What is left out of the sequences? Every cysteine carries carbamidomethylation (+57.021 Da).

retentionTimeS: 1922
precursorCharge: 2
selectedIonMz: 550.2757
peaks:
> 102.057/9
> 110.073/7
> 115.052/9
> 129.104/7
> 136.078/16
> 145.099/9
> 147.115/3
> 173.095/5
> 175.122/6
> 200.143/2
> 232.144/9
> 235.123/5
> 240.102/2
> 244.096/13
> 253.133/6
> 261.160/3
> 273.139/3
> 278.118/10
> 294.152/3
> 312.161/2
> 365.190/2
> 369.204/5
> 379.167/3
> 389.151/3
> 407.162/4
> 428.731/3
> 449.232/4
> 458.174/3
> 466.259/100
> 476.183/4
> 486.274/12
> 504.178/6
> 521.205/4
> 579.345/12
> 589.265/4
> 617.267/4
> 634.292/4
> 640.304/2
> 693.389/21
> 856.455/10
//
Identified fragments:
* 175.122 = y1
* 232.144 = y2
* 369.204 = y3
* 466.259 = y4
* 579.345 = y5
* 693.389 = y6
* 856.455 = y7
* 428.731 = y7^2+
* 115.052 = b2
* 244.096 = b3
* 407.162 = b4
* 521.205 = b5
* 634.292 = b6
* 449.232 = y4-NH3
* 389.151 = b4-H2O
* 504.178 = b5-NH3
* 617.267 = b6-NH3
* 379.167 = a4
* 235.123 = int PH
* 278.118 = int YN
* 102.057 = imm E
* 110.073 = imm H
* 136.078 = imm Y
Proposed peptides: {"GGEYNIPHGR": 0.99}
PTMs: none
Theoretical neutral mass: 1098.5207 Da
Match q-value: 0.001
Precursor neutral mass: 1098.537 Da
Order taken from the database: none

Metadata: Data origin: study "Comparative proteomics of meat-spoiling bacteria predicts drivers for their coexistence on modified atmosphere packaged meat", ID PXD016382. Conditions of this sample: material: bacterial cells; medium: meat simulation medium; time: exponential growth phase. Digestion: trypsin. Peptides were fragmented with HCD and the spectra were recorded on Q Exactive HF-X.